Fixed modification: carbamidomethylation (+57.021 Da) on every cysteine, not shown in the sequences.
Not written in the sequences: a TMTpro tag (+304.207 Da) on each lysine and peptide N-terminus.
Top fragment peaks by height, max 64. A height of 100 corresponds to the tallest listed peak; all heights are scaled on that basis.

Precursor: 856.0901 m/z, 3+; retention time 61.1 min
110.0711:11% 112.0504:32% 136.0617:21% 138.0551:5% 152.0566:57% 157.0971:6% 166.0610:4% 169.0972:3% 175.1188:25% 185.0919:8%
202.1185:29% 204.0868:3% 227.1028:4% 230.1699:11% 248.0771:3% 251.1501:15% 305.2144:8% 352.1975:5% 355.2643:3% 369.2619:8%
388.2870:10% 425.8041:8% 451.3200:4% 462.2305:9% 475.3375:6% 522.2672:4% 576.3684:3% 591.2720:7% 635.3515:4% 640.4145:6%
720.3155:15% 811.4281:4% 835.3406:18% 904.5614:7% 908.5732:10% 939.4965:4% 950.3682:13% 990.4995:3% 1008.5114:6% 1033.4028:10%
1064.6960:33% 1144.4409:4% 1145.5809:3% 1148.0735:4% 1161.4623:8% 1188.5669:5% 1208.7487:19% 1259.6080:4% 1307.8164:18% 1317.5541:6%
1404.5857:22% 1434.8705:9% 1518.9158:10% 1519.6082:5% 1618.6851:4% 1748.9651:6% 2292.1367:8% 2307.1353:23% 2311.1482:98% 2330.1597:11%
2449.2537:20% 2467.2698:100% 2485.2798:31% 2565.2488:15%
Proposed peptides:
1) KIVDSGVQT(ph)DDEETADR [99%]
Mods: phosphorylation on T9
Theoretical neutral mass: 2565.2457 Da
Intensity explained: 30%
Bond coverage: 13 of 16
Protein: Protein piccolo (Pclo, Q9JKS6)
Stretches of unproven order: Q8-T9, T14-D16
Fragment ions:
mz,ion
175.1188,y1
305.2144,intact tag
369.2619,b1 2+
425.8041,b2 2+
462.2305,y4
475.3375,b3 2+
576.3684,b5 2+
591.2720,y5
720.3155,y6
835.3406,y7
950.3682,y8
1033.4028,y9-H3PO4
1064.6960,b4
1161.4623,y10-H3PO4
1208.7487,b6
1307.8164,b7
1317.5541,y12-H3PO4
1404.5857,y13-H3PO4
1518.9158,b9-H3PO4
1519.6082,y14-H3PO4
1618.6851,y15-H3PO4
1748.9651,b11-H3PO4

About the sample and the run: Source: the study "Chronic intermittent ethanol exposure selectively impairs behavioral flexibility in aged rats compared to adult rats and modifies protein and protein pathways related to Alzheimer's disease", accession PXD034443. Origin (species): Rattus norvegicus. Conditions of this sample: material: hippocampus; time: young adult (8 weeks old at start); extract: phosphopeptide enrichment; tmt mix: ethanol gavage and water gavage rats; fraction: 10. Digestion was done with trypsin. Instrument | Q Exactive HF.